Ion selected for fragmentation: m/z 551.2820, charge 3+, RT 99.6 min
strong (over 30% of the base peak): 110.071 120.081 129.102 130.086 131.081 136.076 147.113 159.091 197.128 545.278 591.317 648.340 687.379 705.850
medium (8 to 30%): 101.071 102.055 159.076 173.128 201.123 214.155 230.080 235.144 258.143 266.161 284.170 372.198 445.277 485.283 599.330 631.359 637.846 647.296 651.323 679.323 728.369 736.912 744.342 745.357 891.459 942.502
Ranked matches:
1. QLDNPARIPPC[Carbamidomethyl]GWK, probability 90%
Modified residues: carbamidomethylation on C11
Calculated mass: 1650.8300 Da
Precursor error: -3.6 ppm
Intensity explained: 42%
Backbone bonds with an ion: 6 of 13
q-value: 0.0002
Protein's organism: Homo sapiens
Order taken from the database: Q1-L2, P5-I8, P10-W13
Peak identities: {"101.071": "a1", "129.102": "y1-18", "130.086": "y1-17", "147.113": "y1", "159.091": "imm(W)", "214.155": "a2", "545.278": "precursor-18^3", "591.317": "y10^2", "647.296": "y5", "648.340": "y11^2", "651.323": "b12-18^2", "705.850": "y12^2", "744.342": "y6", "891.459": "b8-17"}

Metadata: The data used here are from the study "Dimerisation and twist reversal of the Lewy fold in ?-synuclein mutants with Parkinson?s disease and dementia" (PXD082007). Sample origin: Homo sapiens. The sample: material: brain; extract: sarkosyl-insoluble fraction; clinical group: Parkinson's disease; method: label-free LC-MS/MS, Q Exactive Plus. Proteins were cut into peptides with trypsin. Peptides were fragmented with HCD.